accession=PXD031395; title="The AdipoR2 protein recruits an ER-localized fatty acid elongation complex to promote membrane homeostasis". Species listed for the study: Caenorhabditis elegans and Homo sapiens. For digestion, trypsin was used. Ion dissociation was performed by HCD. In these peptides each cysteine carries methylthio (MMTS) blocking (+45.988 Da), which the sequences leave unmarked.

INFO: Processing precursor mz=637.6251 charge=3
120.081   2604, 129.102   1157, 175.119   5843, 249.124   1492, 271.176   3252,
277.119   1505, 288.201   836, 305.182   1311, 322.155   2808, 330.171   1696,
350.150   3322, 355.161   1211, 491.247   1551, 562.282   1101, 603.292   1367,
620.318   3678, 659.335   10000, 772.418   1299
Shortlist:
1) FEACVGQDGSVIPAGETGK (prob. 90%)
Elemental formula: C80H127N21O29S2; Cleavages seen: 6 of 18; Observed mass: 1909.853 Da; Residues the ladder does not order: F1-E2, A3-V11, G15-E16, T17-K19
Assignments:
120.081 Imm-F
129.102 y1-H2O+
249.124 a2+
277.119 b2+
305.182 y3+
330.171 y7++
355.161 int. PAGE
491.247 y5+
562.282 y6+
659.335 y7+
772.418 y8+